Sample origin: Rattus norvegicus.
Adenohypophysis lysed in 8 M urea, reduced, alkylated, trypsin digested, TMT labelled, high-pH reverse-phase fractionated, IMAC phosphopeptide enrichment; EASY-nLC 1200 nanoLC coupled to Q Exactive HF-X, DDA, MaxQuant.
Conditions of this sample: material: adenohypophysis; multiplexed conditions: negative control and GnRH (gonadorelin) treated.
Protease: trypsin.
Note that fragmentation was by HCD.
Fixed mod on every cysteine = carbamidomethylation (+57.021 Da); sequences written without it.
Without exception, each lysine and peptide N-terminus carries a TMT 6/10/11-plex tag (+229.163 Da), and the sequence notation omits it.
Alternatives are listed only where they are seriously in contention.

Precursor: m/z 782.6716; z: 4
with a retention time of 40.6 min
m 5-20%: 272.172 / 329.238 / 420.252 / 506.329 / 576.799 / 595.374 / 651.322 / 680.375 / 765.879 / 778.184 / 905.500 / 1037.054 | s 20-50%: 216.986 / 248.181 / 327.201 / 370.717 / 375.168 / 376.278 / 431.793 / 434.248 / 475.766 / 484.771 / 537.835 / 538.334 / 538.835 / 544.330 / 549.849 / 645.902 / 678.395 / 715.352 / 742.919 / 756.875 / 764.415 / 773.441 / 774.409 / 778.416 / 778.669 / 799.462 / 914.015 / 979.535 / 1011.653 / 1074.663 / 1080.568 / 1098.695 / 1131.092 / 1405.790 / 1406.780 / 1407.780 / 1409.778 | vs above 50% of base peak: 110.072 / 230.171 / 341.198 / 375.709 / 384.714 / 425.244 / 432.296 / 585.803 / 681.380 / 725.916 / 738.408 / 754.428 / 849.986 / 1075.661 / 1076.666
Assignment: GGISHSVTSDMQTIEQESPTLAKPR
Certainty: almost certain
Not ruled out: none
Modified residues: only the fixed ones | Chemical formula: C127[13C]8H225N35[15N]2O45S | Explained intensity: 53% | Backbone bonds with an ion: 15 of 24 | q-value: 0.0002 | Measured neutral mass: 3126.657 Da
Interpreted peaks:
110.072,immonium H
230.171,whole tag
272.172,y2
341.198,b5^2
375.709,b6-H2O^2
384.714,b6^2
425.244,b7-H2O^2
434.248,b7^2
475.766,b8-H2O^2
484.771,b8^2
506.329,y7^2
544.330,b4
549.849,y8^2
576.799,b10-H2O^2
585.803,b10^2
651.322,b11^2
678.395,y10^2
715.352,b12^2
742.919,y11^2
756.875,b13-H2O^2
765.879,b13^2
778.416,parent-NH3^4
778.669,parent-NH3^4 isotope
799.462,y12^2
849.986,y13^2
905.500,y14-NH3^2
914.015,y14^2
979.535,y15^2
1011.653,y7
1037.054,y16^2
1080.568,y17^2
1098.695,y8
1131.092,y18^2